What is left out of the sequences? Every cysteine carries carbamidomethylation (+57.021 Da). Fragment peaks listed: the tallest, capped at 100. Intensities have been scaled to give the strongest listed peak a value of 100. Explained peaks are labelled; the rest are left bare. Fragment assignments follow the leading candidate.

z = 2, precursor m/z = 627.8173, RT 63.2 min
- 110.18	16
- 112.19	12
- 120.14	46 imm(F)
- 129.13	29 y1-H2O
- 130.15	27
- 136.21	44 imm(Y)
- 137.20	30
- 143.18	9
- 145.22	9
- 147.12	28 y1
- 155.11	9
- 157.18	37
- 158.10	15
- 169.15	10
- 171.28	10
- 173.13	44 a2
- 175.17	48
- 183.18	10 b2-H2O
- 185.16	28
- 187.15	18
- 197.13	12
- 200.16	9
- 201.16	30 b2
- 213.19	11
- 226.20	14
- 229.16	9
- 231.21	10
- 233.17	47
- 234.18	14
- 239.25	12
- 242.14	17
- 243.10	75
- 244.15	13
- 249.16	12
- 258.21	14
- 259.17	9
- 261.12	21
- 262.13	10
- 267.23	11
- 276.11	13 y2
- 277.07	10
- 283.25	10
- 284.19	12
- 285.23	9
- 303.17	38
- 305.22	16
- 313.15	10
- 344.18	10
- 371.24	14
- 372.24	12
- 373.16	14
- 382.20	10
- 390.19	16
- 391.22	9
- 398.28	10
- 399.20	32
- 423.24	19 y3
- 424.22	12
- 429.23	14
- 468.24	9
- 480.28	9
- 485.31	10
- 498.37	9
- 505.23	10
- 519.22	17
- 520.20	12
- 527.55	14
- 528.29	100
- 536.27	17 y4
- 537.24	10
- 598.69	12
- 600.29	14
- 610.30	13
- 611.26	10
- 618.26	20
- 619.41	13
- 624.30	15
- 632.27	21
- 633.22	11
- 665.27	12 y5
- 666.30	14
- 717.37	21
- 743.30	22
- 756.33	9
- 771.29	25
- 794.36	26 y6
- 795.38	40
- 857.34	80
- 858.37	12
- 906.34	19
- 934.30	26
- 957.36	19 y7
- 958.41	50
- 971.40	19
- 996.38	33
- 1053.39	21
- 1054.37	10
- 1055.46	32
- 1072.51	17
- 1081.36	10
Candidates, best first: {"LSPYEELFEK": "99%"}
Modifications: none; Chemical formula: C59H87N11O19; Monoisotopic mass: 1253.6180 Da; Precursor error: +1.7 ppm; Matched intensity: 17%; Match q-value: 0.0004

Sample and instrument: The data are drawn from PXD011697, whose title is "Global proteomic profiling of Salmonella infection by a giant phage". Source species: Salmonella phage SPN3US. Experimental condition: material: cells; medium: M9CA medium with glucose. The sample was digested using trypsin. The peptides were measured on Orbitrap Fusion Lumos. Expect fragment mass errors of up to 0.5 m/z.